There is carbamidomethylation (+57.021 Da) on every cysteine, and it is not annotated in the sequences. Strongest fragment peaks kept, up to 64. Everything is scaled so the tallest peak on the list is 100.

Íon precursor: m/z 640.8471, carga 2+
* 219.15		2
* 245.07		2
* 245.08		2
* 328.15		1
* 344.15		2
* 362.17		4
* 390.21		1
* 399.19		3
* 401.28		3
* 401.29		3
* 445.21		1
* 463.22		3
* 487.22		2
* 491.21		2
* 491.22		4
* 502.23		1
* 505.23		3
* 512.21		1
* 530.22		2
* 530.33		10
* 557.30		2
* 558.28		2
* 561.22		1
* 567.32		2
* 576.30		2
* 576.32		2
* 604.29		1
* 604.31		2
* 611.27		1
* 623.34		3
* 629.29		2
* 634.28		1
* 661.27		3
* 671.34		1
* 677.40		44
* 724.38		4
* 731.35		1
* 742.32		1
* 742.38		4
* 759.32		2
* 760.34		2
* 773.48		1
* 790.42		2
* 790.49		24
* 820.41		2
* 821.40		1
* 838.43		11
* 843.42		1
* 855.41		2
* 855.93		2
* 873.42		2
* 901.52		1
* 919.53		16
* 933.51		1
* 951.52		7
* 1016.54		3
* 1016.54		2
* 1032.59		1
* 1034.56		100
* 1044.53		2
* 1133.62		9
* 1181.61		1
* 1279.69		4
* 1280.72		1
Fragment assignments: {"1034.56": "y8", "677.40": "y5", "790.49": "y6", "919.53": "y7", "530.33": "y4", "1133.62": "y9", "491.22": "b4", "362.17": "b3", "463.22": "a4", "505.23": "internal DELF", "245.08": "internal DE", "1016.54": "y8-H2O", "219.15": "a2", "567.32": "y9++", "344.15": "internal VDE", "901.52": "y7-H2O"}
Potential peptides:
* FVDELFELLR [99%]
PTMs: none
Theoretical neutral mass: 1279.6812 Da
Error: -1.2 ppm
Intensity explained: 68%
Backbone bonds with an ion: 6 of 9
Stretches of unproven order: E7-R10
Likely co-fragmented peptide: VIMPTEAMVLNTFESIK (3+), giving y5 623.34, b7 742.38, y7 838.43, b8 873.42, y8 951.52

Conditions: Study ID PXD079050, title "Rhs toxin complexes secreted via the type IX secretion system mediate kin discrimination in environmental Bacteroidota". The analysed material came from Chryseobacterium nematophagum. Conditions of this sample: material: culture supernatant (secreted proteins); time: overnight culture; extract: TCA precipitation. The digesting enzyme was trypsin. The data come from timsTOF HT.